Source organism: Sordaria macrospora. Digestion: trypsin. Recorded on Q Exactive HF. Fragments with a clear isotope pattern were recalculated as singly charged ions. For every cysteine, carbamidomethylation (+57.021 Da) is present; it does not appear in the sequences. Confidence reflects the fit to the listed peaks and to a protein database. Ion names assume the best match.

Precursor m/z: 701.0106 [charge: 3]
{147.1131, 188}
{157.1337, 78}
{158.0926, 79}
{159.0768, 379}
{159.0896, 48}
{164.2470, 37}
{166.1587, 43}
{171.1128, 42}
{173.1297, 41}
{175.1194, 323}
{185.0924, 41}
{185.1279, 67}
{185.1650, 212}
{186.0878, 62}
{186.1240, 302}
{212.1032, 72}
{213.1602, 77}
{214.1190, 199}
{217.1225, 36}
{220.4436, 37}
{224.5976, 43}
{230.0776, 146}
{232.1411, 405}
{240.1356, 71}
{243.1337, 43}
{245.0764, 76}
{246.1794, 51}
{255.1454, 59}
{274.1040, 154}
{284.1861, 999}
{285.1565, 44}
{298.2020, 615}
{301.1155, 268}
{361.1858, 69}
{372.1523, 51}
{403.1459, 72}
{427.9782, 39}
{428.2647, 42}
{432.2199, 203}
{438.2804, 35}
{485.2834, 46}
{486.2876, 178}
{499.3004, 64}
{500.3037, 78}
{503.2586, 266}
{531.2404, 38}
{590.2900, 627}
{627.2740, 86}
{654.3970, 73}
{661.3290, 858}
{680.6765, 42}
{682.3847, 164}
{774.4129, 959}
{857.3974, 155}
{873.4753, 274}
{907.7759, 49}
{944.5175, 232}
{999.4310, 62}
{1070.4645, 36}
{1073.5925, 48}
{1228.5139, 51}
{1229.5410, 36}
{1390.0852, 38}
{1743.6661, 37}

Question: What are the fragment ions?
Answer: 175.1194 (y1), 232.1411 (y2), 361.1858 (y3), 432.2199 (y4), 503.2586 (y5), 590.2900 (y6), 661.3290 (y7), 774.4129 (y8), 873.4753 (y9), 944.5175 (y10), 159.0768 (b2), 274.1040 (b3), 403.1459 (b4), 531.2404 (b5), 857.3974 (b9), 158.0926 (y1-NH3), 157.1337 (internal LA-CO), 171.1128 (internal AV), 185.0924 (internal PS), 185.1279 (internal LA), 185.1650 (internal VL-CO), 186.0878 (internal AN), 213.1602 (internal VL), 214.1190 (internal AAA), 230.0776 (internal ND), 245.0764 (internal DE), 301.1155 (internal AND), 372.1523 (internal AAND)

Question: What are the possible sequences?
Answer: SADEKPSAAANDAVLASAAEGR - very high